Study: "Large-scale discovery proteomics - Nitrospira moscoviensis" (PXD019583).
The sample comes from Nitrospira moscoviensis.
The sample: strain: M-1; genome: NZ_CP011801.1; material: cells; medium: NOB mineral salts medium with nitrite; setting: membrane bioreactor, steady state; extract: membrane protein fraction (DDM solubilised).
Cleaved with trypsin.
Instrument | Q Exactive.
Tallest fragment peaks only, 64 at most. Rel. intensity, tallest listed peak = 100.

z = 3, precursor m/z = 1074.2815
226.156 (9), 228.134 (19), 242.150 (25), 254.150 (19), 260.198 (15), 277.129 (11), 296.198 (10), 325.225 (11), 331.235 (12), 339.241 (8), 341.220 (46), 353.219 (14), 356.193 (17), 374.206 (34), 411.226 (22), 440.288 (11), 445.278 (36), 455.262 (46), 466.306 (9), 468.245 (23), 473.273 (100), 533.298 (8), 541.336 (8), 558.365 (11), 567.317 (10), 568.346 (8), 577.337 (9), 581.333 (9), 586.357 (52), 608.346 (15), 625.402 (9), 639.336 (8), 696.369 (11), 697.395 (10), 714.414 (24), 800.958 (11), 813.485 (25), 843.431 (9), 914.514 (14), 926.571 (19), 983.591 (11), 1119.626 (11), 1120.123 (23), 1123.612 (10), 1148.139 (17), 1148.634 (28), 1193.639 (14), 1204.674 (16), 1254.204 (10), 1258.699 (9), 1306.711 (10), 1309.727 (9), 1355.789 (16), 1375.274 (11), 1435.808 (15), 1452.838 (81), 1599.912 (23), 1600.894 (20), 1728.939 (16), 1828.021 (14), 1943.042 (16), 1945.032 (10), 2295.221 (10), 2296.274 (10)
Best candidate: STGKVIQVIGPVVDVEFPPGRLPNIYNALK 99%
Mods: none | Molecular formula: C149H242N38O41 | Precursor mass error: +6.4 ppm | Share of listed intensity explained: 77% | Backbone bonds with an ion: 17 of 29 | Species: Nitrospira moscoviensis
Peak annotations: b5-18(2+) at 228.134, int IQ at 242.150, int GPV at 254.150, y2 at 260.198, int PVV at 296.198, y3 at 331.235, int VIQ at 341.220, int GPVV at 353.219, b4-18 at 356.193, b4 at 374.206, int PVVD at 411.226, int VIQV at 440.288, y4 at 445.278, b5-18 at 455.262, b5 at 473.273, a6 at 558.365, b6-18 at 568.346, b6 at 586.357, y5 at 608.346, int PVVDVE at 639.336, b7 at 714.414, b8 at 813.485, y16(2+) at 914.514, b9 at 926.571, b10 at 983.591, y20(2+) at 1119.626, y20(2+) iso1 at 1120.123, y21(2+) at 1148.139, y21(2+) iso1 at 1148.634, y22(2+) at 1204.674, y23(2+) at 1254.204, y24-17(2+) at 1309.727, y12 at 1355.789, y13-17 at 1435.808, y13 at 1452.838, y14 at 1599.912, y15 at 1728.939, y16 at 1828.021, y17 at 1943.042